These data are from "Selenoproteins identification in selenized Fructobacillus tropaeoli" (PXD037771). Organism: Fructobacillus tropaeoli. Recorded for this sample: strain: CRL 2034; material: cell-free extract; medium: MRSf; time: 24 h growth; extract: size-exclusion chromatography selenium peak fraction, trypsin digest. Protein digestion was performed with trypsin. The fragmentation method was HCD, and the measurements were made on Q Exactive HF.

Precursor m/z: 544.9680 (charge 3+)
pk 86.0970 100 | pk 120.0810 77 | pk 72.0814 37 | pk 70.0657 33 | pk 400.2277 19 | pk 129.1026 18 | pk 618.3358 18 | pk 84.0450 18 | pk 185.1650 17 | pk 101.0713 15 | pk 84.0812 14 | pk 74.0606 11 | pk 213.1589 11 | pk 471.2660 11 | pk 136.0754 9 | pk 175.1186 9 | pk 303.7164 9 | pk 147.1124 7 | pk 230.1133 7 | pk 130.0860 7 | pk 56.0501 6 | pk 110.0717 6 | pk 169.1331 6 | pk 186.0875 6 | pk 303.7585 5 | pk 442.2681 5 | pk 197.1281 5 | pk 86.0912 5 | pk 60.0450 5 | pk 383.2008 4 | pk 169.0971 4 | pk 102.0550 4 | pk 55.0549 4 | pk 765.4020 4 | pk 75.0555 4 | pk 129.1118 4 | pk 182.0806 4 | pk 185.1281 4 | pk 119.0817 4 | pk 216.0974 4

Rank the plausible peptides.
IVTQIGQQFFAPQR - 99%

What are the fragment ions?
175.1186 (y1), 400.2277 (y3), 471.2660 (y4), 618.3358 (y5), 765.4020 (y6), 383.2008 (y6 2+), 213.1589 (b2), 442.2681 (b4), 185.1650 (a2), 169.0971 (internal-AP), 186.0875 (internal-GQ), 230.1133 (internal-TQ), 70.0657 (imm(P)), 72.0814 (imm(V)), 74.0606 (imm(T)), 84.0450 (imm(Q-NH3)), 86.0970 (imm(L/I)), 101.0713 (imm(Q)), 120.0810 (imm(F)), 129.1118 (imm(R))